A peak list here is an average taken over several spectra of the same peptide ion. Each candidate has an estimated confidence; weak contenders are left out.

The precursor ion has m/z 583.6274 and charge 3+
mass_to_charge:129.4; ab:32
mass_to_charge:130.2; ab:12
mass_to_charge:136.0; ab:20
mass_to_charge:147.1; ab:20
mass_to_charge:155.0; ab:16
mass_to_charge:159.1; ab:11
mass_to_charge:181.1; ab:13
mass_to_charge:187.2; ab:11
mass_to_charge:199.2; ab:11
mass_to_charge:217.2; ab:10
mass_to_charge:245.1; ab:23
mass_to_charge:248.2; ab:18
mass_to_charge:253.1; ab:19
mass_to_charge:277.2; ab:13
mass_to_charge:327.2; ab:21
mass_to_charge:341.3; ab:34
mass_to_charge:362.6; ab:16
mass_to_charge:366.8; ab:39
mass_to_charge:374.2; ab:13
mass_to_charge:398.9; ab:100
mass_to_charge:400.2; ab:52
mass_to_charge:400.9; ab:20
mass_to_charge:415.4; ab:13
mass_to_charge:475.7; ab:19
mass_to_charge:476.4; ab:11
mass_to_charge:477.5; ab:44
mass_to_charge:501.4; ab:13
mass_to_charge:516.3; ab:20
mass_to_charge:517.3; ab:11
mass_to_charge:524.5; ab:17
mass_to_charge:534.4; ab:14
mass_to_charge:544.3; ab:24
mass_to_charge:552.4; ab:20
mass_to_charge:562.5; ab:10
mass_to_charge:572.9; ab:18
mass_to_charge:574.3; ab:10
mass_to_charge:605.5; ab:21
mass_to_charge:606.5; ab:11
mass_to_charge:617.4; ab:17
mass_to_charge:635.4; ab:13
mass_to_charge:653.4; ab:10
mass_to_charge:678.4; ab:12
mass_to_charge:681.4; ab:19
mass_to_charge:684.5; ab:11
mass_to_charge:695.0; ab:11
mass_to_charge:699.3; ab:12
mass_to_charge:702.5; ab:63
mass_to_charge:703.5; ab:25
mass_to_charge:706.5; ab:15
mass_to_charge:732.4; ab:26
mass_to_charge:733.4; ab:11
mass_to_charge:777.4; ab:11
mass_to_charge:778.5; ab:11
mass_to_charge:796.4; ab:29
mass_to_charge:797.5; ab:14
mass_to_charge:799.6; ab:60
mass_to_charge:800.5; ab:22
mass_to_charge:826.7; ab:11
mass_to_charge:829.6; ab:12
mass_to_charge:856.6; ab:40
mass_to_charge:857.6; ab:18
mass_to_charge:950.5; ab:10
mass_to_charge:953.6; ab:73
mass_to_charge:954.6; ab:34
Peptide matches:
  PM[+15.9949]EGLHDPGPPPFLTK [very high]
Modifications: oxidation on M2
Elemental formula: C80H121N19O23S
Calculated monoisotopic mass: 1747.8603 Da
Share of listed intensity explained: 61%
Residues the ladder does not order: G4-L5, P12-F13
Assignments: y1 at 147.1, y2 at 248.2, y5 at 605.5, y6 at 702.5, y7 at 799.6, y7++ at 400.2, y8 at 856.6, y9 at 953.6, y9++ at 477.5, y15++ at 826.7, b2 at 245.1, b3 at 374.2, b5 at 544.3, b6 at 681.4, b6++ at 341.3, b7 at 796.4, b7++ at 398.9, b9 at 950.5, b10++ at 524.5, b11++ at 572.9, b13++ at 695.0, y6-H2O at 684.5, a2 at 217.2, a6 at 653.4, y5 M+1 at 606.5, y6 M+1 at 703.5, b7 M+1 at 797.5, y7 M+1 at 800.5, y8 M+1 at 857.6, y9 M+1 at 954.6

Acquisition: The biological source of the sample is Zea mays. The method of fragmentation was HCD. Fragments were measured at unit resolution, so match them within 0.5 m/z.